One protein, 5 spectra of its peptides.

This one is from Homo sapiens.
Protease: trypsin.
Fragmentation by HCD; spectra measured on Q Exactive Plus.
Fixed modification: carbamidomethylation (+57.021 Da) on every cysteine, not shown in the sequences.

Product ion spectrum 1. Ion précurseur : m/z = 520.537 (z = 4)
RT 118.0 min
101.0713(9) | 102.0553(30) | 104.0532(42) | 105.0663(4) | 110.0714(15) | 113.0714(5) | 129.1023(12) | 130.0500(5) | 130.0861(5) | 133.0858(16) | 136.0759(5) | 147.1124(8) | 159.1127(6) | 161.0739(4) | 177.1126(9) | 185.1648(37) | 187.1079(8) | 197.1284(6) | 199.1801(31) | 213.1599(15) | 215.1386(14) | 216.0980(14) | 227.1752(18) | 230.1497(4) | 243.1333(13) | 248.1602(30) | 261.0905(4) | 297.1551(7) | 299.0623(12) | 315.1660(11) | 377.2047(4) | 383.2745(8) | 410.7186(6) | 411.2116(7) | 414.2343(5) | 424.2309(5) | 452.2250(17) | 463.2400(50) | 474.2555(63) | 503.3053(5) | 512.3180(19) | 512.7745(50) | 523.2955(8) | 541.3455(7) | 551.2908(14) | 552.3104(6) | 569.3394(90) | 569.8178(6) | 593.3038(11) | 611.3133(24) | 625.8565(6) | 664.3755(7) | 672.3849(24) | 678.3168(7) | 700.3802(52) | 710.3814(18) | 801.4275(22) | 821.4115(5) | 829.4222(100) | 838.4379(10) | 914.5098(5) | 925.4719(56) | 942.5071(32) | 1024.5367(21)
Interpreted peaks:
ion	m/z
immonium Q	101.0713
immonium E	102.0553
immonium M	104.0532
immonium H	110.0714
y1-H2O	129.1023
y1-NH3	130.0861
y1	147.1124
internal VS-CO	159.1127
internal IV-CO	185.1648
internal VS	187.1079
internal LL-CO	199.1801
internal IV	213.1599
internal LE-CO	215.1386
internal SQ	216.0980
internal LL	227.1752
y2-H2O	230.1497
internal LE	243.1333
y2	248.1602
internal ME	261.0905
y5-H2O++	297.1551
internal VSQ	315.1660
y3	377.2047
b3	383.2745
y7-H2O++	410.7186
y7-NH3++	411.2116
internal VSQV	414.2343
internal SQVH	452.2250
y8++	463.2400
y4	474.2555
b4	512.3180
y9++	512.7745
a5	541.3455
b5-NH3	552.3104
b5	569.3394
y5-H2O	593.3038
y5	611.3133
y11++	625.8565
a6	672.3849
b6	700.3802
y6	710.3814
a7	801.4275
y7-NH3	821.4115
b7	829.4222
y7	838.4379
a8	914.5098
y8	925.4719
b8	942.5071
y9	1024.5367
Putative IDs:
1. RLLEGMELIVSQVHPETK | 0.99

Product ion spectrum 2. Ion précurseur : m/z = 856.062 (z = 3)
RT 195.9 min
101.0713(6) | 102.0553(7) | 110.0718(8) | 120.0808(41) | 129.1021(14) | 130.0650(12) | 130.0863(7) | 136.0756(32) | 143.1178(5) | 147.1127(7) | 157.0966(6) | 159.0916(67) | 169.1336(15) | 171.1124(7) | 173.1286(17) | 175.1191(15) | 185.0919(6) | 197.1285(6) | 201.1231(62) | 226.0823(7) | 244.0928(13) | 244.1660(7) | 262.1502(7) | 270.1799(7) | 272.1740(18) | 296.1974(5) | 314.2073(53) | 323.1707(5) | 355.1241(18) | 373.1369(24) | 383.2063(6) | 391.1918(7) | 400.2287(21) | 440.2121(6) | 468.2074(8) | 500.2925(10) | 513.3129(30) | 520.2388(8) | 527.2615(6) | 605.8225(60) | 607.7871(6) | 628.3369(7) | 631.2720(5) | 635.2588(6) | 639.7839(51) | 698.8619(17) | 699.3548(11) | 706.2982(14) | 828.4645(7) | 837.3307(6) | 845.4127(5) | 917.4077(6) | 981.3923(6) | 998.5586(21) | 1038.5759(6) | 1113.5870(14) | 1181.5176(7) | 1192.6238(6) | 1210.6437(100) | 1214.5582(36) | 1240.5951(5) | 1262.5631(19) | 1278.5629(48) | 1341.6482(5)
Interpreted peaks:
ion	m/z
immonium Q	101.0713
a1	102.0553
immonium Y	136.0756
immonium W	159.0916
y1	175.1191
b2-H2O	226.0823
b2	244.0928
y2	262.1502
b3-H2O	355.1241
b3	373.1369
internal PVW	383.2063
y3	391.1918
b4-H2O	468.2074
y4	520.2388
internal PVWSG	527.2615
y11-CH4SO++	607.7871
b5-H2O	631.2720
y5	635.2588
y11++	639.7839
y6	706.2982
b7	845.4127
y8	981.3923
y10	1181.5176
y11-CH4SO	1214.5582
y11	1278.5629
Putative IDs:
1. ENEIYPVWSGLPSLQM(+15.99)ADEESR | 0.99

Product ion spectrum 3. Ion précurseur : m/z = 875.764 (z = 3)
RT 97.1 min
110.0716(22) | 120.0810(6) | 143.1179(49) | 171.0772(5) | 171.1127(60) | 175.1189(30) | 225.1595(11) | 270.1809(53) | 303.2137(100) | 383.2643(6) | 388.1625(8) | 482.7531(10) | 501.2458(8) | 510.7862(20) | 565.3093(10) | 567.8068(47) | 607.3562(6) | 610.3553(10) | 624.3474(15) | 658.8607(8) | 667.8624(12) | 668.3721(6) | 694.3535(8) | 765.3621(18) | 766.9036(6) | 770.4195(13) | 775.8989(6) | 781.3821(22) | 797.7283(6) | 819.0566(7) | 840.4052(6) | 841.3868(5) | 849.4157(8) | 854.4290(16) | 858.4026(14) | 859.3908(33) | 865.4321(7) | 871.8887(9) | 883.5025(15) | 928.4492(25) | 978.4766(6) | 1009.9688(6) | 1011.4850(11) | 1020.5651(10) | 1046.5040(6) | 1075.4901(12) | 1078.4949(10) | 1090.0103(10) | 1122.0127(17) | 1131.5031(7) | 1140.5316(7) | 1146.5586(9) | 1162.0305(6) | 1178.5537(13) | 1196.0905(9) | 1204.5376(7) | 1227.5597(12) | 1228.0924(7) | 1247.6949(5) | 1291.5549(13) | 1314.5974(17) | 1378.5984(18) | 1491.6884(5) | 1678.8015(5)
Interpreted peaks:
ion	m/z
immonium H	110.0716
immonium F	120.0810
a2	143.1179
b2	171.1127
y1	175.1189
b3	270.1809
y2	303.2137
b4	383.2643
internal SHY	388.1625
internal LSHY	501.2458
b9++	510.7862
y4	565.3093
b10++	567.8068
b6	607.3562
b11++	624.3474
b12-H2O++	658.8607
b12++	667.8624
y5	694.3535
b14-H2O++	766.9036
b7	770.4195
b14++	775.8989
y6	781.3821
y20+++	819.0566
b15-H2O++	840.4052
b15++	849.4157
precursor-CH4SO+++	854.4290
y14++	871.8887
b8	883.5025
y7	928.4492
y16++	1009.9688
y8-CH4SO	1011.4850
b9	1020.5651
y17-CH4SO++	1046.5040
y8	1075.4901
y17++	1078.4949
y18-CH4SO++	1090.0103
y18++	1122.0127
y9-CH4SO	1140.5316
y19-CH4SO++	1146.5586
b20++	1162.0305
y19++	1178.5537
y20-CH4SO++	1196.0905
y9	1204.5376
y10-CH4SO	1227.5597
y20++	1228.0924
b11	1247.6949
y10	1291.5549
y11-CH4SO	1314.5974
y11	1378.5984
y12	1491.6884
Putative IDs:
1. AVVLSHYIHNLSSEM(+15.99)FSEFDKR | 0.99

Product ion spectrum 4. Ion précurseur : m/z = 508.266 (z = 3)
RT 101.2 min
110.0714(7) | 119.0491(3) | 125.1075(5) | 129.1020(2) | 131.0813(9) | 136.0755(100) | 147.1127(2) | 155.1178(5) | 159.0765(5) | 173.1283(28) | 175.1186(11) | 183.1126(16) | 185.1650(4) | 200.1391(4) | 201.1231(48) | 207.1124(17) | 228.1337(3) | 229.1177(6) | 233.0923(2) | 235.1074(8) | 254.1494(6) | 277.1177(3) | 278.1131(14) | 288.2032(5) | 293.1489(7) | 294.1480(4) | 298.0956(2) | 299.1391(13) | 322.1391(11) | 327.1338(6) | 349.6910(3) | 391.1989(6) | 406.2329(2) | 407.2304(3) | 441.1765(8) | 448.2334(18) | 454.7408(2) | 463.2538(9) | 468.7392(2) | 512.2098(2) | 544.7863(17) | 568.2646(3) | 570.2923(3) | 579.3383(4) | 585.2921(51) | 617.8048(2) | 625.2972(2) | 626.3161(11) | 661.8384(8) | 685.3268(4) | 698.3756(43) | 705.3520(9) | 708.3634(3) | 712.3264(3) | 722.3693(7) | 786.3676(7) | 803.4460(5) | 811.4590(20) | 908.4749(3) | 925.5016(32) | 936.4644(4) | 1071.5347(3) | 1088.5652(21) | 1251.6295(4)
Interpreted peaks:
ion	m/z
immonium H	110.0714
internal SA-CO	131.0813
immonium Y	136.0755
internal SA	159.0765
a2	173.1283
y1	175.1186
b2-H2O	183.1126
internal NL-CO	200.1391
b2	201.1231
internal AY-CO	207.1124
internal NL	228.1337
internal AY	235.1074
b3-H2O	254.1494
internal YN	278.1131
y2	288.2032
y4++	293.1489
internal HC	298.0956
internal YY-CO	299.1391
internal SAY	322.1391
internal YY	327.1338
y5++	349.6910
internal YNL	391.1989
y6++	406.2329
internal YYN	441.1765
y3	448.2334
y7-NH3++	454.7408
y7++	463.2538
internal AYYN	512.2098
y8++	544.7863
y4-NH3	568.2646
y4	585.2921
y9-NH3++	617.8048
y9++	626.3161
y10++	661.8384
y5	698.3756
y11++	705.3520
b6	712.3264
y6	811.4590
y7-NH3	908.4749
y7	925.5016
y8-NH3	1071.5347
y8	1088.5652
y9	1251.6295
Putative IDs:
1. LSAYYNLLHCLR | 0.99

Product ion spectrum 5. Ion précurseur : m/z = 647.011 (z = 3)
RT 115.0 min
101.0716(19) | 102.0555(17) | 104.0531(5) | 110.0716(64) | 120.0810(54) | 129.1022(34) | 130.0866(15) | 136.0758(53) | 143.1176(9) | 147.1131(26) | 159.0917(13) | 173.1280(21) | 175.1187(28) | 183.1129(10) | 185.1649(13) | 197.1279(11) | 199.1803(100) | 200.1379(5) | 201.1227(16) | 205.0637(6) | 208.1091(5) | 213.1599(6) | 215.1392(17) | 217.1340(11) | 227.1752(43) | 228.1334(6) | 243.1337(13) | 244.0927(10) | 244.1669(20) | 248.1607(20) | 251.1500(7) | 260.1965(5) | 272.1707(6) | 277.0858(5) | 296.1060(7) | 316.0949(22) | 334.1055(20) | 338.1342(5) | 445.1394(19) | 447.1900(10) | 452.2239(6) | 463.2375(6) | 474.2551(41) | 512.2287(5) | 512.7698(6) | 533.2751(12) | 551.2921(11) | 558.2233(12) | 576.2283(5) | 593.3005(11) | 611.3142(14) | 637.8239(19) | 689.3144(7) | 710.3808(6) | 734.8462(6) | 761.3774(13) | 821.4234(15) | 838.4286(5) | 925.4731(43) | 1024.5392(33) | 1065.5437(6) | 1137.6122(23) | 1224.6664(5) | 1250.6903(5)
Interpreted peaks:
ion	m/z
immonium Q	101.0716
immonium E	102.0555
immonium M	104.0531
immonium H	110.0716
y1-H2O	129.1022
y1-NH3	130.0866
y1	147.1131
internal IV-CO	185.1649
a2	199.1803
internal QV-CO	200.1379
internal GM(+15.99)	205.0637
internal IV	213.1599
internal LE-CO	215.1392
b2	227.1752
internal QV	228.1334
internal LE	243.1337
y2	248.1607
internal M(+15.99)E	277.0858
internal EGM(+15.99)-H2O	316.0949
internal EGM(+15.99)	334.1055
internal LEGM(+15.99)	447.1900
internal SQVH	452.2239
y8++	463.2375
y4	474.2551
y9++	512.7698
y5-H2O	593.3005
y5	611.3142
b6	689.3144
y6	710.3808
y7-NH3	821.4234
y7	838.4286
y8	925.4731
y9	1024.5392
y10	1137.6122
y11	1250.6903
Putative IDs:
1. LLEGM(+15.99)ELIVSQVHPETK | 0.99

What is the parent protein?
Prolactin (PRL, P01236).

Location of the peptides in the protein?
AVVLSHYIHNLSSEMFSEFDKR (50-71), RLLEGMELIVSQVHPETK (153-170), LLEGMELIVSQVHPETK (154-170), ENEIYPVWSGLPSLQMADEESR (171-192), LSAYYNLLHCLR (193-204).

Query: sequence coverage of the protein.
Coverage by residue: 74 of 227 (33%).